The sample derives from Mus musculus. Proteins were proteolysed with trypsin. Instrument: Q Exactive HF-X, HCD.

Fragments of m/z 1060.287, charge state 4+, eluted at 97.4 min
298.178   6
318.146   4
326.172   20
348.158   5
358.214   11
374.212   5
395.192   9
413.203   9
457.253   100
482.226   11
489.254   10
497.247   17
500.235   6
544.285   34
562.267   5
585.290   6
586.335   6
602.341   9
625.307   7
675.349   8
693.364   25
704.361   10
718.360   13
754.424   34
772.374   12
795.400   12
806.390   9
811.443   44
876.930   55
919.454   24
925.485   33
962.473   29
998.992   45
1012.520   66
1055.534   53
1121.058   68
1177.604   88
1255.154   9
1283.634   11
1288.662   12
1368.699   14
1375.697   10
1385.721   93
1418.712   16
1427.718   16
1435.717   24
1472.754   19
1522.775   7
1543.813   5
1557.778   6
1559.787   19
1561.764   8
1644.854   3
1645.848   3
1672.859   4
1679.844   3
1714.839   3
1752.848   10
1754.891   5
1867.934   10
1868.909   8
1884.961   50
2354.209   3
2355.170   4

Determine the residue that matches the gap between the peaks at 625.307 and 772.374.
The difference is 147.067, which corresponds to phenylalanine (F), residue mass 147.068.

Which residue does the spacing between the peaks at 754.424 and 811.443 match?
Delta = 57.019; match: glycine (G) (residue mass 57.021).

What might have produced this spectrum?
RPQDGAFFKGPAYPGYPFLMIPDLSSPYLSNGPLSPGGAR, probability 99%

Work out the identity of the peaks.
298.178 -> internal PLS | 318.146 -> internal YPG | 326.172 -> internal IPD | 348.158 -> internal SPY | 358.214 -> internal PFL | 413.203 -> internal PDLS | 457.253 -> y5 | 489.254 -> internal PFLM | 497.247 -> b4 | 500.235 -> internal PDLSS | 544.285 -> y6 | 562.267 -> internal PGYPF | 602.341 -> internal PFLMI | 625.307 -> b6 | 675.349 -> internal PGYPFL | 693.364 -> y14^2+ | 718.360 -> b13^2+ | 754.424 -> y8 | 772.374 -> b7 | 795.400 -> b15^2+ | 811.443 -> y9 | 876.930 -> b16^2+ | 925.485 -> y10 | 998.992 -> b18^2+ | 1012.520 -> y11 | 1055.534 -> b19^2+ | 1121.058 -> b20^2+ | 1177.604 -> b21^2+ | 1283.634 -> b23^2+ | 1288.662 -> y13 | 1368.699 -> y14-NH3 | 1385.721 -> y14 | 1435.717 -> b13 | 1472.754 -> y15 | 1559.787 -> y16 | 1672.859 -> y17 | 1752.848 -> b16 | 1867.934 -> y19-NH3 | 1884.961 -> y19

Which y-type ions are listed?
y5, y6, y8, y9, y10, y11, y13, y14, y15, y16, y17 and y19.

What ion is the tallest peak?
The peak at m/z 457.253 is the ion y5, which here means the last 5 residues (PGGAR), charge 1+.